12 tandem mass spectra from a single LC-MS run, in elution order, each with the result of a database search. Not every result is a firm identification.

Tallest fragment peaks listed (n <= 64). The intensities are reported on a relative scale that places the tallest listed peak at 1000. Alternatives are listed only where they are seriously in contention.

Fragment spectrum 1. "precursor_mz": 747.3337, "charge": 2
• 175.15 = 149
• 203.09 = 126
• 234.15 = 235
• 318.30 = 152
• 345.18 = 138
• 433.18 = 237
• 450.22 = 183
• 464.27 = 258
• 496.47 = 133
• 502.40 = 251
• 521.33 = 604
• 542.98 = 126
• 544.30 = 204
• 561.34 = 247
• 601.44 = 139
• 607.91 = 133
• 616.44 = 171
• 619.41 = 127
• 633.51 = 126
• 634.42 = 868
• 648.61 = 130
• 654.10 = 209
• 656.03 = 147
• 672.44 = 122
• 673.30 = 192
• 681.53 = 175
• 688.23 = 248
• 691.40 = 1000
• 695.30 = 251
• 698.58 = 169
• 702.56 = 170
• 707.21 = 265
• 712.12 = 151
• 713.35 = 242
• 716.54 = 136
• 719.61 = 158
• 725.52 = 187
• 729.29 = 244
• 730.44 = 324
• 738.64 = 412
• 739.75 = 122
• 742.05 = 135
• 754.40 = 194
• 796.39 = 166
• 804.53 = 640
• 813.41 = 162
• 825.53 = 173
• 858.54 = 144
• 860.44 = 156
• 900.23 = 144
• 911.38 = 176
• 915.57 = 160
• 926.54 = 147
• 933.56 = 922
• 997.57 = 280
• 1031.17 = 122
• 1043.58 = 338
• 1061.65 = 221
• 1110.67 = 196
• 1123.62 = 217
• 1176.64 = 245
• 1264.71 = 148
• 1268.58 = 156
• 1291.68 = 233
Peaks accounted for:
y2+: 234.15
y4+: 521.33
y5+: 634.42
y6+: 691.40
y7+: 804.53
y8+: 933.56
y9+: 1061.65
y10+: 1176.64
y11+: 1291.68
b2+: 203.09
b3+: 318.30
b4+: 433.18
b5+: 561.34
b8+: 860.44
y5-H2O+: 616.44
y8-H2O+: 915.57
b5-NH3+: 544.30
b6-NH3+: 673.30
a2+: 175.15
p-H2O++: 738.64
Best candidate: SDDDQELGITE[Carbamidomethyl]SK
Assignment confidence: leaning, 70%
Observed mass: 1492.653 Da

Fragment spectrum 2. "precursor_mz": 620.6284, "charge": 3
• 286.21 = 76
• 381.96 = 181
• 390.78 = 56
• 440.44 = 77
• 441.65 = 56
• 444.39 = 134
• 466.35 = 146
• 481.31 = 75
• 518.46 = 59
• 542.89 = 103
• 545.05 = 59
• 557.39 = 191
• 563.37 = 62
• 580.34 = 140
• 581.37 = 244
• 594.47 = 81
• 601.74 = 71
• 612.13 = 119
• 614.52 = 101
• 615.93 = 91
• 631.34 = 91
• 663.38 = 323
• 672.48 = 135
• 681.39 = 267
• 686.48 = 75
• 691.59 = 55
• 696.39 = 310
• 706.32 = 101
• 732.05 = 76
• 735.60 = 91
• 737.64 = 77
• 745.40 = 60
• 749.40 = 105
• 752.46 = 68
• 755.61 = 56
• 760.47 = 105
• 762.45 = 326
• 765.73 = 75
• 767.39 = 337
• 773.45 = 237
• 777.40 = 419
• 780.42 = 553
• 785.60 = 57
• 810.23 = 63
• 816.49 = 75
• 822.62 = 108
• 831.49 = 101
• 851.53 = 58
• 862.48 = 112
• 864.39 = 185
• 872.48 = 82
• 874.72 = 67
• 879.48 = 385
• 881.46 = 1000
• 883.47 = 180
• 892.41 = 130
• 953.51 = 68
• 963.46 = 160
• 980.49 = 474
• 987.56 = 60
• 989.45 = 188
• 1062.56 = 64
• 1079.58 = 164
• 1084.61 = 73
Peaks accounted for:
y3+: 466.35
y4+: 581.37
y5+: 696.39
y6+: 767.39
y7+: 881.46
y8+: 980.49
y9+: 1079.58
b5+: 580.34
b6+: 681.39
b7+: 780.42
b7++: 390.78
b8+: 879.48
b8++: 440.44
y2-NH3+: 286.21
y6-H2O+: 749.40
y8-NH3+: 963.46
y9-NH3+: 1062.56
b6-H2O+: 663.38
b7-H2O+: 762.45
b8-NH3+: 862.48
a7+: 752.46
p-H2O+++: 614.52
Best candidate: NHNDVTVVVNADDYQR picked at isotope +1
Assignment confidence: confident, 99%
Modified residues: none
Observed mass: 1858.863 Da (M+1 peak)

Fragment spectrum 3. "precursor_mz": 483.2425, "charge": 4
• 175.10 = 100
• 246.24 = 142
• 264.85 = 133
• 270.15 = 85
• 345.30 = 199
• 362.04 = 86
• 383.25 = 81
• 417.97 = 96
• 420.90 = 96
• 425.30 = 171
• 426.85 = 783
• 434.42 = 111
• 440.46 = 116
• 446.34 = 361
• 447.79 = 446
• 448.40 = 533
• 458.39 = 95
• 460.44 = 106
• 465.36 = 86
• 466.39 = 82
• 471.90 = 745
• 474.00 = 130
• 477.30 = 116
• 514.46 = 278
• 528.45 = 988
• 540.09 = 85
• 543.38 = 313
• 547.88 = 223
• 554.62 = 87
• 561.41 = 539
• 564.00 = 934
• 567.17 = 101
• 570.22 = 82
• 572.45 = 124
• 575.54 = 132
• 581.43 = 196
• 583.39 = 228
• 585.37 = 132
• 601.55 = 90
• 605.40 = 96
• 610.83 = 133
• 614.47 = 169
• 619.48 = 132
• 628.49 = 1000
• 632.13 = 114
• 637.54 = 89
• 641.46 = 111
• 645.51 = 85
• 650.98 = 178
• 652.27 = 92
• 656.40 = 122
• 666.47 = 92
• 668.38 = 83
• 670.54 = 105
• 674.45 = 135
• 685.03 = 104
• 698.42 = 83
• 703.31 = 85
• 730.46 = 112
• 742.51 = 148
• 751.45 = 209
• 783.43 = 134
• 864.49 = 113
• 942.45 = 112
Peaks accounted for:
y1+: 175.10
y2+: 246.24
y3+: 345.30
y4+: 446.34
y5+: 561.41
y6+: 674.45
b5+: 698.42
b7+: 942.45
b7++: 471.90
b8++: 528.45
b9++: 564.00
b10++: 628.49
b12++: 742.51
y6-H2O+: 656.40
b10-H2O++: 619.48
y12++ or b11++: 685.03
Best candidate: FREQHEDLAEIDTVAR picked at isotope +1
Assignment confidence: confident, 99%
Modified residues: none
Observed mass: 1928.941 Da (M+1 peak)

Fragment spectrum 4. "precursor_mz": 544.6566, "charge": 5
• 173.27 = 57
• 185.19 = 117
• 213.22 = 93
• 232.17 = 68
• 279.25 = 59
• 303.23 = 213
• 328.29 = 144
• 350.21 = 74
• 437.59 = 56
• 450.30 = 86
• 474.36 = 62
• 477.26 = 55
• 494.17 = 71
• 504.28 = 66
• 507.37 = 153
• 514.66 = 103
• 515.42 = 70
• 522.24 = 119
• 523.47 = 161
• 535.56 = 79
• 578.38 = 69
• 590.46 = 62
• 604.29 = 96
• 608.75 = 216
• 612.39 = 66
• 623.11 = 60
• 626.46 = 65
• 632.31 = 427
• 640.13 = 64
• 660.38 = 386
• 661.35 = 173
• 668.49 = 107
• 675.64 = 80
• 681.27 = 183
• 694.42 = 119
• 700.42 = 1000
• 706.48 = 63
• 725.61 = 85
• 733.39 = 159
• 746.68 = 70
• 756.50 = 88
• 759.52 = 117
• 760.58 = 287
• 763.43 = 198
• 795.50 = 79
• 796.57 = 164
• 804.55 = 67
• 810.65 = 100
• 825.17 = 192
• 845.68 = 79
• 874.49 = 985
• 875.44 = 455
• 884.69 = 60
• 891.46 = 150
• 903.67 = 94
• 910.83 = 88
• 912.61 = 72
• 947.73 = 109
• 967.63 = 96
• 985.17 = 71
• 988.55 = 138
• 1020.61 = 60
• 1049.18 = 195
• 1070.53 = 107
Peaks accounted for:
y2+: 232.17
y3+: 303.23
y4+: 450.30
y5+: 507.37
y6+: 578.38
y8+: 706.48
y9+: 763.43
y10+: 891.46
y18++: 947.73
y19+++: 681.27
y20+++: 700.42
y21+++: 733.39
b2+: 173.27
b5+: 522.24
b5-H2O+: 504.28
b7-H2O+: 660.38
y18+++ or y7-NH3+: 632.31
y10-NH3+ or y16-H2O++: 874.49
b7-H2O+ M+1: 661.35
Best candidate: TAYDAVGFAGEWREHHQGGAAGFAGR picked at isotope +1
Assignment confidence: confident, 99%
Modified residues: none
Observed mass: 2718.247 Da (M+1 peak)

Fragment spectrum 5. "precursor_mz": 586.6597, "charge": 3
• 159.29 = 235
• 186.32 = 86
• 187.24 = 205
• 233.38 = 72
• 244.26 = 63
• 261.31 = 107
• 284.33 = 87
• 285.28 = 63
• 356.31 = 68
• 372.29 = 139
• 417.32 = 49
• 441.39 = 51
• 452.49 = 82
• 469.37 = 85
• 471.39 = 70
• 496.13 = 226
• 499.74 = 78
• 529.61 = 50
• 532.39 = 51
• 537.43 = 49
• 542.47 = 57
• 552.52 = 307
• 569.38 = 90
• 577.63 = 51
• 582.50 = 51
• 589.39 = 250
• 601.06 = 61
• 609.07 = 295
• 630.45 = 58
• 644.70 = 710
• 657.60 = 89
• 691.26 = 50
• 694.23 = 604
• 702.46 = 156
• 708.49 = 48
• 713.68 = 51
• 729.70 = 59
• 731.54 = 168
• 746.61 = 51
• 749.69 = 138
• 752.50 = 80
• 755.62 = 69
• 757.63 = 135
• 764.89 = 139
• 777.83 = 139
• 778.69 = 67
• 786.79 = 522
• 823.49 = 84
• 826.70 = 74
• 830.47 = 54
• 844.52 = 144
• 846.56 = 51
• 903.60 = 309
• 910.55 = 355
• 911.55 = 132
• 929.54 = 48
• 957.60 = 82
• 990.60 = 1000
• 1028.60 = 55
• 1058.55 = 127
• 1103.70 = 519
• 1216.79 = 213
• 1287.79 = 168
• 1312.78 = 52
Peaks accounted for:
y5+: 630.45
y6+: 731.54
y7+: 846.56
y8+: 903.60
y8++: 452.49
y9+: 990.60
y9++: 496.13
y10+: 1103.70
y10++: 552.52
y11+: 1216.79
y11++: 609.07
y12+: 1287.79
y12++: 644.70
y13++: 694.23
y15++: 786.79
b2+: 187.24
b3+: 244.26
b4+: 372.29
Best candidate: DAGQVALISGDTK[Methyl]EIVK
Assignment confidence: doubtful, 35%
Alternatives: DAGQVALISGDTKE[Methyl]IVK (doubtful, 25%); DAGQVALISGDTKEIVK[Methyl] (doubtful, 20%)
The peaks do not settle the modification site.
Observed mass: 1756.957 Da

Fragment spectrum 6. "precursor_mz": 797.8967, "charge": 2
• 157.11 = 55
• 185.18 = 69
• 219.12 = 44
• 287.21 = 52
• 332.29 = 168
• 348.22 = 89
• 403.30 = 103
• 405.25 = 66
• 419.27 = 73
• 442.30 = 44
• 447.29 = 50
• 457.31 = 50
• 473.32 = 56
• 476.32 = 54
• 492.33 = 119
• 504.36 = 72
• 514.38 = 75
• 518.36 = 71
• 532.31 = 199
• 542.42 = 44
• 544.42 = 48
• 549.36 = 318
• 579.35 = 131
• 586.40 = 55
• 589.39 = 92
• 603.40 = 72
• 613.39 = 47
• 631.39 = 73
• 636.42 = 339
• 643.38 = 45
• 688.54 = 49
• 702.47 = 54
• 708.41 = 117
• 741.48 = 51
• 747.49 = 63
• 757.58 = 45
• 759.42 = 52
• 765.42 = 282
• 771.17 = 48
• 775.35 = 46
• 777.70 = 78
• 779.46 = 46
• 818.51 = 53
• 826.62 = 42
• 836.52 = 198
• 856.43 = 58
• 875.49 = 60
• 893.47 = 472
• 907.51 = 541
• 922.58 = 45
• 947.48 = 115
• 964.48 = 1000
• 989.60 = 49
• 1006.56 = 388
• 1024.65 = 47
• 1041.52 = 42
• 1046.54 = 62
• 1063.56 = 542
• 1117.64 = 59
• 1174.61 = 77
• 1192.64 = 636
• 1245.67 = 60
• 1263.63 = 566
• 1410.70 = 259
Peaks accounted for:
y4+: 492.33
y5+: 579.35
y6+: 765.42
y7+: 893.47
y7++: 447.29
y8+: 964.48
y9+: 1063.56
y10+: 1192.64
y11+: 1263.63
y12+: 1410.70
b2+: 185.18
b3+: 332.29
b4+: 403.30
b5+: 532.31
b6+: 631.39
b7+: 702.47
y6-H2O+: 747.49
y7-H2O+: 875.49
y8-NH3+: 947.48
y9-NH3+: 1046.54
y10-H2O+: 1174.61
y11-H2O+: 1245.67
b5-H2O+: 514.38
b6-H2O+: 613.39
a5+: 504.36
a6+: 603.40
Best candidate: ALFAEVAQE[Carbamidomethyl]SPGYR
Assignment confidence: leaning, 65%
Observed mass: 1593.779 Da

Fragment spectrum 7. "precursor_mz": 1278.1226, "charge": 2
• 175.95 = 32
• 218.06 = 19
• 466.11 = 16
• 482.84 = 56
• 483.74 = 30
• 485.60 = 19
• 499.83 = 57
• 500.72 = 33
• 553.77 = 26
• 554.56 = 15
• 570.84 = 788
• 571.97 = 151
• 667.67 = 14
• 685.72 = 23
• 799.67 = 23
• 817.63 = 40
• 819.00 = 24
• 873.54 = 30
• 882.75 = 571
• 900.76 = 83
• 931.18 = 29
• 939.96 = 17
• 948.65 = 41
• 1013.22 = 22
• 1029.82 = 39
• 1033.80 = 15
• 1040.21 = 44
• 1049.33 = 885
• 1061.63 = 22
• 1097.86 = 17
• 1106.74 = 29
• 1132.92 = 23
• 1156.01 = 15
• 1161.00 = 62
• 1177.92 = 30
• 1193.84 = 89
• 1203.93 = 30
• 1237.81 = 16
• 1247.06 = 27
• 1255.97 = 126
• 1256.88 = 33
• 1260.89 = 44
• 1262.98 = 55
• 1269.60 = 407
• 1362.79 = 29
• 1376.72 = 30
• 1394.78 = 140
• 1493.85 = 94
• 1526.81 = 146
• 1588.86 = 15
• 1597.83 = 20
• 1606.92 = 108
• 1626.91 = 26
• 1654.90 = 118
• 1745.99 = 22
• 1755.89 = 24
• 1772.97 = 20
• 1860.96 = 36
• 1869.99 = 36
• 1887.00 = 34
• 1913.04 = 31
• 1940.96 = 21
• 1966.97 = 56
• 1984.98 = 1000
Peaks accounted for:
y7+: 799.67
y8+: 900.76
y9+: 1029.82
y12+: 1394.78
y13+: 1493.85
y14+: 1606.92
y17++: 1013.22
b8+: 948.65
b9+: 1061.63
b12+: 1362.79
b14+: 1654.90
b15+: 1755.89
b16+: 1869.99
b17+: 1984.98
y12-H2O+: 1376.72
y14-H2O+: 1588.86
y15-NH3+: 1745.99
y16-NH3+: 1860.96
b17-H2O+: 1966.97
a14+: 1626.91
p-NH3++: 1269.60
Best candidate: MIVDAFDRLVDSYETNDAPNLR picked at isotope +1
Assignment confidence: leaning, 80%
Alternatives: MIVDAFDRLVDSYETNDAPN[Deamidated]LR (doubtful, 20%)
A deamidated peptide is hard to tell from a heavier isotope of the unmodified one.
Observed mass: 2554.231 Da (M+1 peak)

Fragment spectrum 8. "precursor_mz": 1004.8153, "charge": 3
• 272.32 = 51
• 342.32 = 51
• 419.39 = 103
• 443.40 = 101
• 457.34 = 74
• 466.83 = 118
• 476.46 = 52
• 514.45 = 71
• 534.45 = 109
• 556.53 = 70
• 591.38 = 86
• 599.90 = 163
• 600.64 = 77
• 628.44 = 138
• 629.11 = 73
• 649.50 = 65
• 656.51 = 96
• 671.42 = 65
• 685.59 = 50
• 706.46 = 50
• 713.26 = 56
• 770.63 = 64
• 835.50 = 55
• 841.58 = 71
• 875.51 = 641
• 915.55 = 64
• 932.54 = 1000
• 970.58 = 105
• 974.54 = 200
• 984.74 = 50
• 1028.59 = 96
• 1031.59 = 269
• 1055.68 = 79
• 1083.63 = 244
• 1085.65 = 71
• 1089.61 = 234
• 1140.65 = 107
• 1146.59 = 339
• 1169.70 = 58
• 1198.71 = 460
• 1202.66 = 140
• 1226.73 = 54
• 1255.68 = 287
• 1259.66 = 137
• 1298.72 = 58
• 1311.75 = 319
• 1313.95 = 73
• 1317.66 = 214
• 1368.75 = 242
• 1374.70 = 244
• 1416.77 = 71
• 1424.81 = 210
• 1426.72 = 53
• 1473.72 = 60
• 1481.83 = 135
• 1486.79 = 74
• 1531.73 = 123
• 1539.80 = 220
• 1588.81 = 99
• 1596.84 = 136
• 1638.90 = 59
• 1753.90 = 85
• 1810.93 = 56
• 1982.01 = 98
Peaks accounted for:
y2+: 272.32
y3+: 419.39
y4+: 591.38
y5+: 706.46
y6+: 835.50
y7+: 932.54
y7++: 466.83
y8+: 1031.59
y9+: 1146.59
y10+: 1259.66
y11+: 1374.70
y12+: 1473.72
y13+: 1588.81
b6+: 556.53
b7+: 685.59
b8+: 841.58
b9+: 970.58
b10+: 1083.63
b11+: 1198.71
b11++: 599.90
b12+: 1311.75
b12++: 656.51
b13+: 1424.81
b13++: 713.26
b14+: 1539.80
b14++: 770.63
b15+: 1638.90
b16+: 1753.90
b18+: 1982.01
b20++: 1089.61
y7-NH3+: 915.55
y21-H2O++: 1255.68
y22-H2O+++: 875.51
b22-H2O++: 1202.66
a5+: 457.34
a10+: 1055.68
Best candidate: AVAENAERELDLLDVDLDVPEDD[Carbamidomethyl]FPR
Assignment confidence: doubtful, 35%
Alternatives: AVAENAERELDLLDVDLDVPED[Carbamidomethyl]DFPR (doubtful, 25%); AVAENAERELDLLDVDLDVPE[Carbamidomethyl]DDFPR (doubtful, 15%)
The peaks do not settle the modification site.
Observed mass: 3011.424 Da

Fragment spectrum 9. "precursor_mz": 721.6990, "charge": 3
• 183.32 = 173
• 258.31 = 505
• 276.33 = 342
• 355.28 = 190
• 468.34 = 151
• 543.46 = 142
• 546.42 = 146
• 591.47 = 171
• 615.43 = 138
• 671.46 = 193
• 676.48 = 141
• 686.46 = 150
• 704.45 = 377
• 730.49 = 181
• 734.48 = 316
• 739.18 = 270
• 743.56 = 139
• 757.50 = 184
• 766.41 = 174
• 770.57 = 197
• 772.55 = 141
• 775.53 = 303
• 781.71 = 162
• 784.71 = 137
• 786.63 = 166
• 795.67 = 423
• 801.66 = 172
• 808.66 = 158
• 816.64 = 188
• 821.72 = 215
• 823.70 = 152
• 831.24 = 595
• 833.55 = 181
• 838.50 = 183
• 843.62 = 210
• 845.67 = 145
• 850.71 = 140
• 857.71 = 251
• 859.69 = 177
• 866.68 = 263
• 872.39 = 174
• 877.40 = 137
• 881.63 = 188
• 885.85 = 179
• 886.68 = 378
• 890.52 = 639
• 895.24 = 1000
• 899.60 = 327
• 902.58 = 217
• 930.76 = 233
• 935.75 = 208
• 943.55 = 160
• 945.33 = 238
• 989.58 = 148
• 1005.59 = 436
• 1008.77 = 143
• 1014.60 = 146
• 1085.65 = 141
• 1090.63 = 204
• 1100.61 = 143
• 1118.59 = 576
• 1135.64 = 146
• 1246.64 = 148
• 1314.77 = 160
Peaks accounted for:
y19++: 1008.77
b5+: 591.47
b6+: 704.45
b7+: 775.53
b8+: 890.52
b9+: 1005.59
b10+: 1118.59
b11+: 1246.64
b13++: 739.18
b14++: 795.67
b15++: 831.24
b16++: 866.68
b17++: 895.24
y9-H2O+: 899.60
b2-H2O+: 258.31
b7-H2O+: 757.50
b10-H2O+: 1100.61
b14-H2O++: 786.63
b16-H2O++: 857.71
a6+: 676.48
b2+ or y2+: 276.33
b18-H2O++ or y18-H2O++: 935.75
Best candidate: FKADELADDIKETLAAGVE[Carbamidomethyl]A
Assignment confidence: leaning, 70%
Observed mass: 2162.075 Da

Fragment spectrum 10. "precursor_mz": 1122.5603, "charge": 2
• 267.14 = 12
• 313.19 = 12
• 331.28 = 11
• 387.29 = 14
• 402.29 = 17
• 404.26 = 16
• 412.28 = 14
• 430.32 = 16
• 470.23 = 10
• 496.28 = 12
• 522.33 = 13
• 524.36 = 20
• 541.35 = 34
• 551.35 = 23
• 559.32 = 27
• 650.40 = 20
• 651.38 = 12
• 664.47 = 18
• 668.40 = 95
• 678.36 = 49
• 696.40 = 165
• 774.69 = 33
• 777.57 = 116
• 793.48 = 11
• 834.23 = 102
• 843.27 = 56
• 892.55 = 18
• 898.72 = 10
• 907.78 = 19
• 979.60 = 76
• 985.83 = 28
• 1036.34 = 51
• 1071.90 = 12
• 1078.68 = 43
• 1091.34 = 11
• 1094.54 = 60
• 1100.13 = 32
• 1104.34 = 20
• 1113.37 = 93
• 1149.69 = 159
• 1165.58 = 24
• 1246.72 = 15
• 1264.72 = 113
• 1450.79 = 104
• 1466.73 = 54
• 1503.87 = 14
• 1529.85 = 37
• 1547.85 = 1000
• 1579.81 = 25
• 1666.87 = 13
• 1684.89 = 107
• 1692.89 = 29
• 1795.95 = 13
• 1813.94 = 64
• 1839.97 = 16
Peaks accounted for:
y3+: 404.26
y4+: 551.35
y5+: 664.47
y6+: 777.57
y7+: 892.55
y9+: 1078.68
y10+: 1149.69
y11+: 1264.72
y12+: 1450.79
y13+: 1547.85
y13++: 774.69
y14+: 1684.89
y14++: 843.27
y15+: 1813.94
y17++: 985.83
y18++: 1036.34
b5+: 430.32
b6+: 559.32
b7+: 696.40
b8+: 793.48
b10+: 1094.54
b11+: 1165.58
b14+: 1466.73
b15+: 1579.81
b16+: 1692.89
b17+: 1839.97
y13-H2O+: 1529.85
y14-H2O+: 1666.87
y14-H2O++: 834.23
y15-H2O+: 1795.95
b4-H2O+: 313.19
b5-H2O+: 412.28
b6-H2O+: 541.35
b7-H2O+: 678.36
a7+: 668.40
p-H2O++: 1113.37
Best candidate: TATGVEHPWDAVSDLLFTQR picked at isotope +1
Assignment confidence: confident, 99%
Modified residues: none
Observed mass: 2243.106 Da (M+1 peak)

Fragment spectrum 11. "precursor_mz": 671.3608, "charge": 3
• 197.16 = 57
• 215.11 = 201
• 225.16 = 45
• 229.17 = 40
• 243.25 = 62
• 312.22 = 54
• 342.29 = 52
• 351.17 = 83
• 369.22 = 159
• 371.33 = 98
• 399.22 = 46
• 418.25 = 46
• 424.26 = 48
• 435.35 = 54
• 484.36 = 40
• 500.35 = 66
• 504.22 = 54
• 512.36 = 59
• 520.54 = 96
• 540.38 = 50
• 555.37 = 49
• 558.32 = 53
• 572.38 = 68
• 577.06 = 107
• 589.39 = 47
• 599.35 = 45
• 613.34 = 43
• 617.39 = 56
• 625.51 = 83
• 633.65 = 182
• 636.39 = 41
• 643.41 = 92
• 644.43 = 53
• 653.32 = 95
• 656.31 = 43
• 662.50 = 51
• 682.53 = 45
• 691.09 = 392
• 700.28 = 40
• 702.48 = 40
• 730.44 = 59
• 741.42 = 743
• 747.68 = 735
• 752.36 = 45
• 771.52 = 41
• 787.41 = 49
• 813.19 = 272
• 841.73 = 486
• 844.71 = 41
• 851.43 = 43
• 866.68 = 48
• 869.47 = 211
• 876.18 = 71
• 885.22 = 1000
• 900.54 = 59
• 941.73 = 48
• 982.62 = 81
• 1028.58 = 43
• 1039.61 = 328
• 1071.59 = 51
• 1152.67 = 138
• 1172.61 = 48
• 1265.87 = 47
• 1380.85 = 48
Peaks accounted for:
y3+: 418.25
y6+: 741.42
y6++: 371.33
y7+: 869.47
y7++: 435.35
y8+: 982.62
y9+: 1039.61
y9++: 520.54
y10+: 1152.67
y10++: 577.06
y11+: 1265.87
y11++: 633.65
y12+: 1380.85
y12++: 691.09
y13++: 747.68
y14++: 813.19
y15++: 841.73
y16++: 885.22
y17++: 941.73
b2+: 243.25
y7-H2O+: 851.43
b2-H2O+: 225.16
b3-H2O+: 312.22
b4-H2O+: 369.22
b5-H2O+: 500.35
b6-H2O+: 613.34
a2+: 215.11
Best candidate: ELSGMLDLLGLKPPEGWR picked at isotope +1
Assignment confidence: confident, 99%
Modified residues: none
Observed mass: 2011.061 Da (M+1 peak)

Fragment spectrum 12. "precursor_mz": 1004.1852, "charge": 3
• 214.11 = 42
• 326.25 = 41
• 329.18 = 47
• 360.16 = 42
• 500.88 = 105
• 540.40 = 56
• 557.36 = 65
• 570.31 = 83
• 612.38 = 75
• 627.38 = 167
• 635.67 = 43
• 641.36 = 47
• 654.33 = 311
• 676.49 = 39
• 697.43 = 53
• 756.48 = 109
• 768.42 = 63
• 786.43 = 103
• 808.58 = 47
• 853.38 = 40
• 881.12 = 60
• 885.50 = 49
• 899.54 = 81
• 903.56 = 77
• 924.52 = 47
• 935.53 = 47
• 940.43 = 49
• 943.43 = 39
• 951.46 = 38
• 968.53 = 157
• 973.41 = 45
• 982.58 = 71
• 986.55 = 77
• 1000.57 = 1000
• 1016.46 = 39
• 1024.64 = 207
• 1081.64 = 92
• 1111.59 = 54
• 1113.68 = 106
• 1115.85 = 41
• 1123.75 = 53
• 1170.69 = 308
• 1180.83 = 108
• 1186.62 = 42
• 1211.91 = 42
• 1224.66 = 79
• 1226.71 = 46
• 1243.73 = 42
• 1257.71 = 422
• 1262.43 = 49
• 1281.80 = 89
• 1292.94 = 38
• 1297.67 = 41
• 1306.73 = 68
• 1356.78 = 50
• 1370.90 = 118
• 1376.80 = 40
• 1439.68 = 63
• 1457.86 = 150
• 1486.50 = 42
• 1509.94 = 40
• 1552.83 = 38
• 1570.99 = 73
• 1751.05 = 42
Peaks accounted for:
y4+: 360.16
y6+: 570.31
y7+: 627.38
y8+: 756.48
y9+: 903.56
y10+: 1000.57
y10++: 500.88
y11+: 1113.68
y11++: 557.36
y12+: 1170.69
y13+: 1257.71
y14+: 1370.90
y15+: 1457.86
y16+: 1570.99
y16++: 786.43
y27++: 1292.94
b2+: 214.11
b3+: 329.18
b6+: 654.33
b13+: 1297.67
b15+: 1439.68
b16+: 1552.83
y9-H2O+: 885.50
y10-H2O+: 982.58
b9-H2O+: 951.46
a11+: 1111.59
Best candidate: NVDPDIPAM[Oxidation]IGASAALSISGLPFEGPIGGAR picked at isotope +1
Assignment confidence: confident, 98%
Modified residues: oxidation on M9
Observed mass: 3009.534 Da (M+1 peak)

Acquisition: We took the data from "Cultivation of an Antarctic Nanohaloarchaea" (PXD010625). The study cultivates the Antarctic nanohaloarchaeon Candidatus Nanohaloarchaeum antarcticus and shows it depends on the haloarchaeal host Halorubrum lacusprofundi. Proteomics of an enrichment co-culture rich in the nanohaloarchaeon assessed its metabolic pathways and the very large SPEARE protein. Protein from one culture was separated by gel electrophoresis into molecular-weight slices, and each slice was analysed. Cell pellet bead-beaten in RIPA buffer; proteins separated on 3-8% Tris-acetate gel, silver-stained, sliced by size range, reduced, alkylated, trypsin-digested in gel; nanoLC-MS/MS on Orbitrap Fusion Lumos. Sample conditions: run type: fraction series; organism: Candidatus Nanohaloarchaeum antarcticus with Halorubrum lacusprofundi (enrichment co-culture); material: cells (whole cell protein extract); extract: SDS-PAGE gel slice, in-gel trypsin digest; fraction: gel slice 52-95 kDa. The peptides come from proteins digested with trypsin. Source instrument: Orbitrap Fusion Lumos. The fragment scans are low resolution (about ±0.5 m/z).